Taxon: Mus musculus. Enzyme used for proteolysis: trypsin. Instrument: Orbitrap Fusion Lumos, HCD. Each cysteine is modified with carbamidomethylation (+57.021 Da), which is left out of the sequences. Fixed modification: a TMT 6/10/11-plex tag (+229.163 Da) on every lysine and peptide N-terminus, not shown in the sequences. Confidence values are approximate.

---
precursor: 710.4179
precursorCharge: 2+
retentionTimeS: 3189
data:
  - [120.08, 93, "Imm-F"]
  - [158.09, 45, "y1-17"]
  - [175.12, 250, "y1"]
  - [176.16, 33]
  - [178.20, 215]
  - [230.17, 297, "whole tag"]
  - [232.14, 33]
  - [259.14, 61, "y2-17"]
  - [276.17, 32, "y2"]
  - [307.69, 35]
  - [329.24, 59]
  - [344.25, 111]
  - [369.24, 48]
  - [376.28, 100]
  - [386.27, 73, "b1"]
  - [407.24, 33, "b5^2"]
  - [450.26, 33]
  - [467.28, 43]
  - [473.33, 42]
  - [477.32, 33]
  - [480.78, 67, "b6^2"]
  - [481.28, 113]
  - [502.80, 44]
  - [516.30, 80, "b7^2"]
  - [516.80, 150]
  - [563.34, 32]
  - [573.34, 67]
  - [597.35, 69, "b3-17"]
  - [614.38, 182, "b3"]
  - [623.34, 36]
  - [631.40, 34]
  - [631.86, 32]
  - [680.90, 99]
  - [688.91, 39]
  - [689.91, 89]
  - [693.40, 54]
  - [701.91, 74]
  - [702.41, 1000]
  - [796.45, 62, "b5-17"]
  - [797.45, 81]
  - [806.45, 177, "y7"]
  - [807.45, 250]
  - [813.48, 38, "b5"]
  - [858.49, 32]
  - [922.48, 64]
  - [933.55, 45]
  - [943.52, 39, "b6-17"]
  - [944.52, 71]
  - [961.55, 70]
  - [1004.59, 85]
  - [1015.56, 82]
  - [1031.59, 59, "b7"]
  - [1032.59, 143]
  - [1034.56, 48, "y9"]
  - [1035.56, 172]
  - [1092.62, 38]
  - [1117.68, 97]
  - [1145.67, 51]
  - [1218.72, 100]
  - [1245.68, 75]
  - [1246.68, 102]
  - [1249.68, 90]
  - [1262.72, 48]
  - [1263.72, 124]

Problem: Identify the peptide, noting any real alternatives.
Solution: RIDQAFALTR (secure, 99%)

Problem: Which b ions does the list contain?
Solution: b1, b3, b5, b6 and b7.

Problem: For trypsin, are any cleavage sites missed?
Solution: Missed cleavage count: 1; located after R1.